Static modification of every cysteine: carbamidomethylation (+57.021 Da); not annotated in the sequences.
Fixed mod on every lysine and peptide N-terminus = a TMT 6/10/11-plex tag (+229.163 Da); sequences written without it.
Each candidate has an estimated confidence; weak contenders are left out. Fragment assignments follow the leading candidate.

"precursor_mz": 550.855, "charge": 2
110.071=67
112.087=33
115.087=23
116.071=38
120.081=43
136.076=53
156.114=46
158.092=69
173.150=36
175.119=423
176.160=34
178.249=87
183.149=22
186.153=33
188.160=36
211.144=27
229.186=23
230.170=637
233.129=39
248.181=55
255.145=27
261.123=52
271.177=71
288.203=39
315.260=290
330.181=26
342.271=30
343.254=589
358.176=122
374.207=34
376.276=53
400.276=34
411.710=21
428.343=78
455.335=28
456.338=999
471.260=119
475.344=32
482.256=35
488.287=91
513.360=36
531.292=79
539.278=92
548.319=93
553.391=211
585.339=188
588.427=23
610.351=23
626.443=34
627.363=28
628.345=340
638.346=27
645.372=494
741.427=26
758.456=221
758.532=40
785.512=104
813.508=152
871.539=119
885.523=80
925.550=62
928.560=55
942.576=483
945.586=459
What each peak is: 175.12: y1 +R | 288.20: y2 +L | 548.32: y4 +PY | 645.37: y5 +P | 758.46: y6 +L | 343.25: b1 +L | 456.34: b2 +L | 553.39: b3 +P | 813.51: b5 +PY | 158.09: y1-NH3 | 271.18: y2-NH3 | 531.29: y4-NH3 | 628.35: y5-NH3 | 741.43: y6-NH3 | 315.26: a1 | 428.34: a2 | 785.51: a5 | 183.15: internal LP-CO | 211.14: internal LP | 233.13: internal PY-CO | 261.12: internal PY | 358.18: internal PPY | 374.21: internal PYL | 471.26: internal LPPY | 112.09: R-NH3 immonium | 136.08: Y immonium | 230.17: cleaved tag
Leading candidate: LLPPYLR
Assignment confidence: very high, 99%
Mods: only the fixed ones
Cleavages seen: 5 of 6
Organism: Homo sapiens
Precursor neutral mass: 1099.695 Da
Residues whose order the peaks leave open: P4-Y5

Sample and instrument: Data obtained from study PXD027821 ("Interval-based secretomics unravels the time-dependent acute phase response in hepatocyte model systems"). The sample analysed here came from Homo sapiens. The sample: material: secretome (cell culture supernatant). Protease for the digest: trypsin. The experiment used Q Exactive as its mass spectrometer.